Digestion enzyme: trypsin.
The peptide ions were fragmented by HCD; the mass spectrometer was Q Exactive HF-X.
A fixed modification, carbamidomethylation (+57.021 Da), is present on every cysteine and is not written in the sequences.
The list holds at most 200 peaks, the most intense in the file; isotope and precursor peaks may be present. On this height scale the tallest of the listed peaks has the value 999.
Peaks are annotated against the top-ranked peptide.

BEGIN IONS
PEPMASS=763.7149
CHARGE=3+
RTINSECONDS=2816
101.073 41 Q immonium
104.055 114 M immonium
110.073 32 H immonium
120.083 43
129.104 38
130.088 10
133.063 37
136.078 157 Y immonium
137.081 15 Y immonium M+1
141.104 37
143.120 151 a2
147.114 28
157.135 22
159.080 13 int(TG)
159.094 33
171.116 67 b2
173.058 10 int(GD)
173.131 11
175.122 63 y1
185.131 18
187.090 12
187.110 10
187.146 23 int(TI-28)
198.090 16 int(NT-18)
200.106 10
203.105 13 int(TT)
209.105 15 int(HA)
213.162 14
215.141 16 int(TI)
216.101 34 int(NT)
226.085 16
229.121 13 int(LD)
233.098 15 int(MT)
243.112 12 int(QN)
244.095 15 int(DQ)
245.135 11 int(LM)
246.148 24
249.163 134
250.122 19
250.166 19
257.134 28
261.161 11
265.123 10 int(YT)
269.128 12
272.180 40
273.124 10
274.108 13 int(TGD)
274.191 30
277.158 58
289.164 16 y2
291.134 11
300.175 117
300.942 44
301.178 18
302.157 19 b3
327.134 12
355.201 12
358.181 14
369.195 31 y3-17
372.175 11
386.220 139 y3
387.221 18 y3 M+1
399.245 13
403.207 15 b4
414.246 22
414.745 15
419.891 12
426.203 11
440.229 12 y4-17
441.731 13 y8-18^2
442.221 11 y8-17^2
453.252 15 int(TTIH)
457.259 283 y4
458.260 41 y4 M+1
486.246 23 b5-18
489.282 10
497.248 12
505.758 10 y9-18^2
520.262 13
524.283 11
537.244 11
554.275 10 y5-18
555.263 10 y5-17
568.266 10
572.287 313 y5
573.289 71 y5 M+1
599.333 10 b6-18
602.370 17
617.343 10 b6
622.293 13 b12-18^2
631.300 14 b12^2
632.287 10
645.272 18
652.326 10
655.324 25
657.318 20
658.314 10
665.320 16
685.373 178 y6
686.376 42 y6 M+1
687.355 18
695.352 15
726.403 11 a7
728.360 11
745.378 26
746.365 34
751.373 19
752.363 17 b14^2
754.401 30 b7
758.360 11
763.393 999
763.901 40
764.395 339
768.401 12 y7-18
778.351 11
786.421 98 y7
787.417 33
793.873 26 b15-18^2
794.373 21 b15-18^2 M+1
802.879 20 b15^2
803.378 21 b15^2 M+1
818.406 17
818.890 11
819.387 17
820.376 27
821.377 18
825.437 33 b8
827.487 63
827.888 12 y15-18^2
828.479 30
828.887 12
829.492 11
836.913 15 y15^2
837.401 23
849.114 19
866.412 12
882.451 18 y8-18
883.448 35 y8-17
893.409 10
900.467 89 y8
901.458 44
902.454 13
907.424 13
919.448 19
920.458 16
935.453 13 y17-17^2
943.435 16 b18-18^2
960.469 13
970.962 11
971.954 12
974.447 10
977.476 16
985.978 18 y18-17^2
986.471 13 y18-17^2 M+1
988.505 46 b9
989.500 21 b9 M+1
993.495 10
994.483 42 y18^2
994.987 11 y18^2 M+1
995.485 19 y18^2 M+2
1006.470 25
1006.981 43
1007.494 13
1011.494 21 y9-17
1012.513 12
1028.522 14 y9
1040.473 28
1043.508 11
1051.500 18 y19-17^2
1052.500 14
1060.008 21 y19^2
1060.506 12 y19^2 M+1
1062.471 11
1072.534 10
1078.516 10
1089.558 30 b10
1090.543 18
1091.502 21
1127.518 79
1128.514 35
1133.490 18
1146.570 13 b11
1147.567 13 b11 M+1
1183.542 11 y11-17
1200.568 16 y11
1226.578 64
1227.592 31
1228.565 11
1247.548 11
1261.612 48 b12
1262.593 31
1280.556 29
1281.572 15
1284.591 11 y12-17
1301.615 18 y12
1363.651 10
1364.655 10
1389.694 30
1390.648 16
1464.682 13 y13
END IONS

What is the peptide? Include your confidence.
#1 GLMTTIHAYTGDQNTLDAPNR	0.99

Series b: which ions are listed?
b2, b3, b4, b6, b7, b8, b9, b10, b11, b12, b14 and b15.

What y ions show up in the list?
y1, y2, y3, y4, y5, y6, y7, y8, y9, y11, y12, y13, y15, y18 and y19.

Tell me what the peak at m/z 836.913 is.
m/z 836.913 = y15^2; the last 15 residues (HAYTGDQNTLDAPNR), charge 2+.